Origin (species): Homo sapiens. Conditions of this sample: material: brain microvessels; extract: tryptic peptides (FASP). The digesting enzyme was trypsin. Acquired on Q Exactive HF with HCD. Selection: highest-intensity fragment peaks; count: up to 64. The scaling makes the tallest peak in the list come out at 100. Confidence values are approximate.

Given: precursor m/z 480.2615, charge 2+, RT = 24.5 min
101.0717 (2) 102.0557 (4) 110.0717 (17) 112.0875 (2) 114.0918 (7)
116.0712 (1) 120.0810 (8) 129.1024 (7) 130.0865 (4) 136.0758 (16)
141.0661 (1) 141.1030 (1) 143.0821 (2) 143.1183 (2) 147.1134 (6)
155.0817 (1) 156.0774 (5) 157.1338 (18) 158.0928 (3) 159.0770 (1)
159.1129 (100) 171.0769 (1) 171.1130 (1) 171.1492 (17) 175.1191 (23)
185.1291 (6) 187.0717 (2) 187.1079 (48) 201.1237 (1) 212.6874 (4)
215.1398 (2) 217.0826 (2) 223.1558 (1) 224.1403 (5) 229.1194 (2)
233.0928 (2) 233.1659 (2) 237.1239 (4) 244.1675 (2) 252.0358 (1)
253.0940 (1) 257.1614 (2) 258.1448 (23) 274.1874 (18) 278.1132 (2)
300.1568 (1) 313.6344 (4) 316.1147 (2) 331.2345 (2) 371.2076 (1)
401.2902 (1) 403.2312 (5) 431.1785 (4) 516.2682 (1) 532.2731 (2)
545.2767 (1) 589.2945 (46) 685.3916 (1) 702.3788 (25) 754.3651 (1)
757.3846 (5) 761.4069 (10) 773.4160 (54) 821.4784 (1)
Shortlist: {"SVALGEEVR": 0.99}
Elemental formula: C40H70N12O15
Intensity explained: 71%
Protein's organism: Homo sapiens
Measured neutral mass: 958.508 Da
Peptide ends: one end was not made by the enzyme
Assignments: 159.1129 a2; 773.4160 y7; 187.1079 b2; 589.2945 y5; 702.3788 y6; 175.1191 y1; 258.1448 b3; 157.1338 internal AL-CO; 274.1874 y2; 185.1291 internal AL; 403.2312 y3; 102.0557 immonium E; 158.0928 y1-NH3; 532.2731 y4; 187.0717 internal GE; 257.1614 y2-NH3; 316.1147 internal GEE; 143.1183 internal VA-CO; 112.0875 immonium R-NH3; 229.1194 internal EV; 159.0770 internal GE-CO; 171.1130 internal VA; 201.1237 internal EV-CO; 300.1568 internal LGE